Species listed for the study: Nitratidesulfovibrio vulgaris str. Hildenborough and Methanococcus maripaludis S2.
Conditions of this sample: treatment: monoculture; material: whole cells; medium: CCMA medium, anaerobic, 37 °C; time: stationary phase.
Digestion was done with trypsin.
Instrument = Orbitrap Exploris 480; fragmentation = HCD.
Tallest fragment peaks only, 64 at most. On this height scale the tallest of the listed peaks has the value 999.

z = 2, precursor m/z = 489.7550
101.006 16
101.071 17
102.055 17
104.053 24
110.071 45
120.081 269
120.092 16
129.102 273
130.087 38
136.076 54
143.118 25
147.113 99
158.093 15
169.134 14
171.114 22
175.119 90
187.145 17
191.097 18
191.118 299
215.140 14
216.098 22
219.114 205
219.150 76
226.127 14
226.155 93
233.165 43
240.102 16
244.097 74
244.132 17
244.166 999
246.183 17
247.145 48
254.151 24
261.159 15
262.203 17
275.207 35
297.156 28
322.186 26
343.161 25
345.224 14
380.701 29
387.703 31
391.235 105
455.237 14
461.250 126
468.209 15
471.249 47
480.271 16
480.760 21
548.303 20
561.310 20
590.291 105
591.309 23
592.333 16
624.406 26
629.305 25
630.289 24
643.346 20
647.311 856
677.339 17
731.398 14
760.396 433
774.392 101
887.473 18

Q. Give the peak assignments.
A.
| m/z | ion |
|---|---|
| 175.119 | y1 +R |
| 461.250 | y4 +SQA |
| 590.291 | y5 +E |
| 647.311 | y6 +G |
| 760.396 | y7 +I |
| 380.701 | y7^2 |
| 219.114 | b2 +AF |
| 158.093 | y1-17 |
| 629.305 | y6-18 |
| 630.289 | y6-17 |
| 191.118 | a2 |
| 143.118 | internal-IG-28 |
| 171.114 | internal-IG |
| 216.098 | internal-SQ |
| 233.165 | internal-FI-28 |
| 261.159 | internal-FI |
| 101.071 | imm Q |
| 102.055 | imm E |
| 120.081 | imm F |

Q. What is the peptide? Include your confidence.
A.
1) AFIGESQAR (high, 99%)